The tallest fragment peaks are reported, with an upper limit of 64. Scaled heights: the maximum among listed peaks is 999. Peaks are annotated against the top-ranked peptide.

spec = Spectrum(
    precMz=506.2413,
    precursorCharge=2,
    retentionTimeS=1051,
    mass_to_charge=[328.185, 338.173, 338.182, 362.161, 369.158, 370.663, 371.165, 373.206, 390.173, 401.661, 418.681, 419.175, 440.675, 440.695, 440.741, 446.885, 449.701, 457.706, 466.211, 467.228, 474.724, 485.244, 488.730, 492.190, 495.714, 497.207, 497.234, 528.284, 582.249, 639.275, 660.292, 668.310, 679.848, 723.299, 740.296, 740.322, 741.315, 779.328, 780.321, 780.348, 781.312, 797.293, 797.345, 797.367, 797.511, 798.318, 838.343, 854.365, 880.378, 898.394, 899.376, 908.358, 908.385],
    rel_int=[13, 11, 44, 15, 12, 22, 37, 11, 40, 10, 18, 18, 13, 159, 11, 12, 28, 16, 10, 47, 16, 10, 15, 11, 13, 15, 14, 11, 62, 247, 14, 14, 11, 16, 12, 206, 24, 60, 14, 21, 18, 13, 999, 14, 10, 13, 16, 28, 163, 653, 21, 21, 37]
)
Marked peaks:
* 338.182 = y2
* 467.228 = y3
* 582.249 = y4
* 639.275 = y5
* 740.322 = y6
* 370.663 = y6++
* 797.345 = y7
* 898.394 = y8
* 449.701 = y8++
* 373.206 = b4
* 723.299 = y6-NH3
* 779.328 = y7-H2O
* 780.321 = y7-NH3
* 390.173 = y7-H2O++
* 880.378 = y8-H2O
* 440.695 = y8-H2O++
* 497.234 = p-H2O++
Peptide: ITGTGDEYR (99%)
Calculated monoisotopic mass: 1010.4669 Da; Precursor error: +1.1 ppm; Residues the ladder does not order: Y8-R9

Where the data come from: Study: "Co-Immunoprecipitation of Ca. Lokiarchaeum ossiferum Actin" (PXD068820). The sample was taken from Candidatus Lokiarchaeum ossiferum. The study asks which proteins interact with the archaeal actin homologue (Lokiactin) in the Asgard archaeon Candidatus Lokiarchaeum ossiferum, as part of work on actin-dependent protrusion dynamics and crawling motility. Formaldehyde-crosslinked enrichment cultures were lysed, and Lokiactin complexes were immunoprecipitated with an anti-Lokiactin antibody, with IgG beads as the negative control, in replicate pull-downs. Mild formaldehyde crosslinking, detergent lysis, anti-Lokiactin or IgG magnetic-bead IP; on-bead LysC/trypsin digestion, C18 StageTips; nanoLC (Aurora C18, 60 min gradient) on timsTOF HT in DDA-PASEF mode; FragPipe label-free quantification. The sample: material: formaldehyde-crosslinked cell lysate; treatment: IgG beads (control); extract: immunoprecipitation, on-bead digest. The protein sample was treated with trypsin for digestion. MS/MS acquired on timsTOF HT.